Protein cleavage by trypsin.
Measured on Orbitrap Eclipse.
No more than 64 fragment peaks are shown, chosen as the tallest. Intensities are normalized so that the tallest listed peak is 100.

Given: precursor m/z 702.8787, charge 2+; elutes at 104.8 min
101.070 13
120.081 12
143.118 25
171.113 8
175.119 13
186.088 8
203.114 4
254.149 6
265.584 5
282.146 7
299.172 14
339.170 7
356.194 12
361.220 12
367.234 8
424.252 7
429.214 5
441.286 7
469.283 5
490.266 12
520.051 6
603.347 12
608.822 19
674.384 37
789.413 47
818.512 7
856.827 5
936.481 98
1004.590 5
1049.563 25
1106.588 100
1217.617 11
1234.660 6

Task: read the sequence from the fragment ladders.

With a charge of 2+, the precursor at m/z 702.8787 amounts to 1403.743 Da as a neutral molecule.

y ladder from the C-terminus, baseline water + proton = 19.018:
y1 175.119: +156.101 = R
y3 361.220: +186.101 = tentatively S + V, order unknown
y4 490.266: +129.046 = E
y5 603.347: +113.081 = L/I
y6 674.384: +71.037 = A
y7 789.413: +115.029 = D
y8 936.481: +147.068 = F
y9 1049.563: +113.082 = L/I
y10 1106.588: +57.025 = G
Going from the last y ion to the whole peptide (MH+): 298.16 = a stretch that the mass alone does not identify

From a start of one proton (1.007), the b ions read from the N-terminal end:
b2 171.113: +170.106 = tentatively A + V, or G + L/I, order unknown
b3 299.172: +128.059 = Q
b4 356.194: +57.022 = G
b5 469.283: +113.089 = L/I

Result: (170.106 Da)QGLFDALE(186.101 Da)R, incomplete where a mass is shown. Leu and Ile weigh the same, so both are written L.

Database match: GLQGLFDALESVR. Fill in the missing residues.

GL accounts for the 170.106 gap (calc. 170.106).
SV accounts for the 186.101 gap (calc. 186.100).
Calculated mass 1403.741 Da; observed 1403.743 Da.

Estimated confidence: very high, 99%
Annotated peaks:
1106.588 y10
936.481 y8
789.413 y7
674.384 y6
1049.563 y9
143.118 a2
608.822 y11-H2O²⁺
299.172 b3
175.119 y1
101.070 immonium Q
603.347 y5
356.194 b4
361.220 y3
490.266 y4
120.081 immonium F
1217.617 y11-NH3
186.088 internal-QG
171.113 b2
339.170 b4-NH3
282.146 b3-NH3
441.286 a5
469.283 b5